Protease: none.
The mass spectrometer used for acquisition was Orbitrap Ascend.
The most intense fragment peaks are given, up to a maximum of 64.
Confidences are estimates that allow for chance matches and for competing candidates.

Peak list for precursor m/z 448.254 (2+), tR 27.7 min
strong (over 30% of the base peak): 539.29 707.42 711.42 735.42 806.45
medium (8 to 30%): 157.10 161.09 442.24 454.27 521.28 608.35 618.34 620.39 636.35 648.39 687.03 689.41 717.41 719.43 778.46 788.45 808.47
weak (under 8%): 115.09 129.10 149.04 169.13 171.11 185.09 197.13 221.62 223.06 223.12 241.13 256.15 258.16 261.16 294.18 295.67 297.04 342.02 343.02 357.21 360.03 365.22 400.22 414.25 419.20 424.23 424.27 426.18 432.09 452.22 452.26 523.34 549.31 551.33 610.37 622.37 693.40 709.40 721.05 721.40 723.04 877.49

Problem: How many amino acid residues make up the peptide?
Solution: 9 amino acid residues.

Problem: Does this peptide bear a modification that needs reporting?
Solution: No reportable modification.

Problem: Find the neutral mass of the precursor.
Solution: Applying (m/z − 1.00728) × 2 yields 894.493 Da.

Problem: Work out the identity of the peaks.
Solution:
161.09  y2 +AA
357.21  y4 +PV
454.27  y5 +P
610.37  y6 +R
711.42  y7 +T
808.47  y8 +P
185.09  b2 +SP
442.24  b4 +TR
221.62  b4++
539.29  b5 +P
636.35  b6 +P
735.42  b7 +V
806.45  b8 +A
693.40  y7-H2O
424.23  b4-H2O
521.28  b5-H2O
618.34  b6-H2O
717.41  b7-H2O
788.45  b8-H2O
157.10  a2
414.25  a4
608.35  a6
707.42  a7
778.46  a8
169.13  internal PV-CO
171.11  internal VA
197.13  internal PV
258.16  internal TR
294.18  internal PPV
365.22  internal PPVA
452.26  internal PTRP
549.31  internal PTRPP
648.39  internal PTRPPV

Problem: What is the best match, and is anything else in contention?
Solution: SPTRPPVAA (prob. 99%)

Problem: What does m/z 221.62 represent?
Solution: The peak at m/z 221.62 is b4++: the first 4 residues (SPTR), charge 2+.

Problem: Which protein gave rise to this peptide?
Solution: Glucocorticoid-induced transcript 1 protein (GLCCI1, Q86VQ1), residues 79 to 87.

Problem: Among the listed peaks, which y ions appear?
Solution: y2, y4, y5, y6, y7 and y8.